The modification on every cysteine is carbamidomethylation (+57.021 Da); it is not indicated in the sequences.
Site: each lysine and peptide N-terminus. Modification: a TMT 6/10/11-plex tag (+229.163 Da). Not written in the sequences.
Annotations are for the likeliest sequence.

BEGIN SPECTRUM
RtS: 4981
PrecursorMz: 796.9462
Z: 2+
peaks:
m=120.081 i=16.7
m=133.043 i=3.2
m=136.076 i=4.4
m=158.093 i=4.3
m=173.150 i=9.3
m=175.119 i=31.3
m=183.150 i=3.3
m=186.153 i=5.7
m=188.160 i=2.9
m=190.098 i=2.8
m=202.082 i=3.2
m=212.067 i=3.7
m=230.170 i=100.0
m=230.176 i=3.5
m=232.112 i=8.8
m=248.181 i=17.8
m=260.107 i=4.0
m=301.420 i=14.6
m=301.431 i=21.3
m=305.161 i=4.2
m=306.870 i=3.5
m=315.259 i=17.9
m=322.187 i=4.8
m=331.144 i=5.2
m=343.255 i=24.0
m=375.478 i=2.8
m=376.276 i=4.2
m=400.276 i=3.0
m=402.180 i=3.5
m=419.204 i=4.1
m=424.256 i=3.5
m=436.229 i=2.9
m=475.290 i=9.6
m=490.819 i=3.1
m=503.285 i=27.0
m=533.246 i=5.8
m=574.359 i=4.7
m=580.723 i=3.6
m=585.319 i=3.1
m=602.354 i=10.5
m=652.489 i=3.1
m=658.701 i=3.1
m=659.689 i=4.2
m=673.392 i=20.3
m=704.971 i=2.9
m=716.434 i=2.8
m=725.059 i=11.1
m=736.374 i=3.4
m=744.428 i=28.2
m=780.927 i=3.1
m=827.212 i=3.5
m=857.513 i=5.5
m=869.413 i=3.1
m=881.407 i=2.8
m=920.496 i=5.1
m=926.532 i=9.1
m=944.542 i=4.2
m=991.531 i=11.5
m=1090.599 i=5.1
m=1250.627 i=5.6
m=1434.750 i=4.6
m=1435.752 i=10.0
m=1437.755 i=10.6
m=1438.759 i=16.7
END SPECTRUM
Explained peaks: y_1 +R = 175.119, y_2 +F = 322.187, y_3 +N = 436.229, y_6 +SVN = 736.374, y_8 +AL = 920.496, y_9 +A = 991.531, y_10 +V = 1090.599, y_11 +C = 1250.627, b_1 +L = 343.255, b_2 +C = 503.285, b_3 +V = 602.354, b_4 +A = 673.392, b_5 +A = 744.428, b_6 +L = 857.513, b_7 +S = 944.542, y_1-NH3 = 158.093, y_2-NH3 = 305.161, y_3-NH3 = 419.204, y_4-NH3 = 533.246, b_7-H2O = 926.532, a_1 = 315.259, a_2 = 475.290, a_3 = 574.359, a_5 = 716.434, internal-CV-CO = 232.112, internal-CV = 260.107, internal-CVA = 331.144, internal-CVAA = 402.180, imm. F = 120.081, imm. C(cam) = 133.043, cleaved tag = 230.170
Suggested sequence: LCVAALSVNNFR
Probability: 0.99
Elemental formula: C67[13C]4H118N19[15N]O19S
Error: +4.5 ppm
From protein: PH domain leucine-rich repeat-containing protein phosphatase 1 (Phlpp1, Q8CHE4)
Position in protein: 1144-1155
Precursor neutral mass: 1591.878 Da
Residues the ladder does not order: V8-N9

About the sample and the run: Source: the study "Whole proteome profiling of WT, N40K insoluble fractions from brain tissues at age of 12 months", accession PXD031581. Taxon: Mus musculus. Experimental condition: run type: fraction series; material: hippocampus; time: 12 months of age; extract: RIPA-insoluble fraction (8 M urea, 2% SDS); tmt mix: wild type and N40K transgenic; fraction: 34. The sample was digested using trypsin. Fragmentation was carried out by HCD, with Q Exactive HF as the instrument.